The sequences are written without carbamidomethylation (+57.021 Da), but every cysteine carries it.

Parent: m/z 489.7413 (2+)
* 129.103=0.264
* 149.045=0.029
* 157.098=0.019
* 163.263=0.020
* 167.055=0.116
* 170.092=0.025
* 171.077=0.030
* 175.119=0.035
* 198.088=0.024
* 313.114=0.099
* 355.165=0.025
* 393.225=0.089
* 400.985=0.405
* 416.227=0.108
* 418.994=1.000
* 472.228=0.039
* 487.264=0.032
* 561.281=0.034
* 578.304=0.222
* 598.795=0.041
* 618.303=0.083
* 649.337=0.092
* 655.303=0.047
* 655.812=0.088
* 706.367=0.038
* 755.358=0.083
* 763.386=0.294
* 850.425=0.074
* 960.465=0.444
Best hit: QSGGAGQFAR
Est. probability: 0.99
Next best: none
Modified residues: none | Elemental formula: C40H63N15O14 | Error: +0.2 ppm | Matched intensity: 26% | From protein: Elongation factor G, mitochondrial (LOC113501033, A0A7E5WAX9) | Measured neutral mass: 977.468 Da | Residues the ladder does not order: G6-Q7, F8-A9
Interpreted peaks: y1 175.119; b2-H2O 198.088; b4-NH3 313.114; y3 393.225; y5-NH3 561.281; y5 578.304; y6 649.337; y7 706.367; y8 763.386; y9 850.425

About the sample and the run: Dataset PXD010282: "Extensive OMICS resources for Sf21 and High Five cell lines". Species listed for the study: Spodoptera frugiperda and Trichoplusia ni. Experimental condition: strain: High Five; material: cells; extract: tryptic peptides, high pH reversed-phase prefractionated; method: MaxQuant Andromeda peak list, HCD FTMS. Protein digestion was performed with trypsin. Where isotope peaks gave a fragment's charge, it was converted to its singly charged m/z.